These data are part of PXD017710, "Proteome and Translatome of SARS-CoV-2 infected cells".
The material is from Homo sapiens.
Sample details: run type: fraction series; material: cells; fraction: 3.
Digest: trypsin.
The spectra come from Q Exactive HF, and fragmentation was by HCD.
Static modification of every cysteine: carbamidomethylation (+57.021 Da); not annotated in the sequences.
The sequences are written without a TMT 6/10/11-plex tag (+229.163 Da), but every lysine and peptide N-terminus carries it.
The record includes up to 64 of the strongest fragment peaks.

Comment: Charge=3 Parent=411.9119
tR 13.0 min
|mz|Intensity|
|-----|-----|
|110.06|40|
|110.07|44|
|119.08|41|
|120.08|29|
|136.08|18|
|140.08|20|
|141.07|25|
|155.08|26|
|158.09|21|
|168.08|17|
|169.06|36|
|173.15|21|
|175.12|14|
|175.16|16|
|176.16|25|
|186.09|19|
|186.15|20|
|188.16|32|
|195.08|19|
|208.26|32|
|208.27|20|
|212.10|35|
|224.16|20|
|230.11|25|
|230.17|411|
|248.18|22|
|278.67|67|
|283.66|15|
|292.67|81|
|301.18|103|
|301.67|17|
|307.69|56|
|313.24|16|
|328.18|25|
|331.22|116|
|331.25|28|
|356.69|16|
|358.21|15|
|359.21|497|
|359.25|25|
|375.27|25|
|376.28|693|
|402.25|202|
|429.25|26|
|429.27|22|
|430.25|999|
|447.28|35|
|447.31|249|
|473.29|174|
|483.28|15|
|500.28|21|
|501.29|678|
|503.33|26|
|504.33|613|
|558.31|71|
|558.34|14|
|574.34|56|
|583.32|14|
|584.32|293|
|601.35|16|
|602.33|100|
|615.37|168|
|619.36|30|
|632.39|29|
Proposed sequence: EAATQGAK, probability 99%
Mods: only the fixed ones
Elemental formula: C47[13C]8H94N12[15N]2O17
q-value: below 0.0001
From protein: Omega-amidase NIT2 (NIT2, Q9NQR4)
Location: 30-37
Organism: Homo sapiens
Labelled peaks: QG-CO internal (158.09), QG internal (186.09), TQ-H2O internal (212.10), y2++ (224.16), TQ internal (230.11), tag ion (230.17), a1 (331.22), b1 (359.21), y1-NH3 (359.25), y1 (376.28), a2 (402.25), b2 (430.25), y2 (447.31), a3 (473.29), b3-H2O (483.28), b3 (501.29), y3 (504.33), a4 (574.34), b4-H2O (584.32), b4 (602.33), y4-NH3 (615.37), y4 (632.39)